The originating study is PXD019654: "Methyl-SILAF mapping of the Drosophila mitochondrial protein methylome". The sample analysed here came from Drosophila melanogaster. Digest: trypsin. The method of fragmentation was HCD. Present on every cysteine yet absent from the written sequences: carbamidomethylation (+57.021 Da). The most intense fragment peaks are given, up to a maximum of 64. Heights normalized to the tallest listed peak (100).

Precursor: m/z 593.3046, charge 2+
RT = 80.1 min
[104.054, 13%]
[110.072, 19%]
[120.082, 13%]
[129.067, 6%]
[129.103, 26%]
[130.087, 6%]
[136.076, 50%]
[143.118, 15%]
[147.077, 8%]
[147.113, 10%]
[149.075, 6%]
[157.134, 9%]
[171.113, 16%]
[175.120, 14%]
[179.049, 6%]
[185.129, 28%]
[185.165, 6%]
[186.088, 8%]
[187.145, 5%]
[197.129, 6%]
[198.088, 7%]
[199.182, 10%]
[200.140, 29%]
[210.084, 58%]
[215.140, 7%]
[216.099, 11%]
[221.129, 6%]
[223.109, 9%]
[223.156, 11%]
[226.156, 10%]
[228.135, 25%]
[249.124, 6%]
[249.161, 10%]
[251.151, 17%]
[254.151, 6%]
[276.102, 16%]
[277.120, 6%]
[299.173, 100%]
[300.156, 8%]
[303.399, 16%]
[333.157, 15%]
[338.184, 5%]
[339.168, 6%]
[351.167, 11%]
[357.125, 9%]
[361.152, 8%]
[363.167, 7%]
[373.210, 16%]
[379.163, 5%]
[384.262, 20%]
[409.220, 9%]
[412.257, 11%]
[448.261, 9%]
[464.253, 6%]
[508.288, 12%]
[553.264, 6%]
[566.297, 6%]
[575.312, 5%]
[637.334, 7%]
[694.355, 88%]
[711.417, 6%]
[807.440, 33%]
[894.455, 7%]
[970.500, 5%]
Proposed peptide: AGSYIGEVAYR - fairly high
Molecular formula: C53H80N14O17
Precursor error: +10.2 ppm
Explained intensity: 30%
Bonds covered: 9 of 10
Precursor neutral mass: 1184.595 Da
Assignments:
129.067  b2+
136.076  Y immonium
175.120  y1+
198.088  b3-H2O+
216.099  b3+
300.156  internal IGE
338.184  y2+
339.168  y6-NH3++
351.167  a4+
361.152  b4-H2O+
379.163  b4+
409.220  y3+
508.288  y4+
637.334  y5+
694.355  y6+
807.440  y7+
970.500  y8+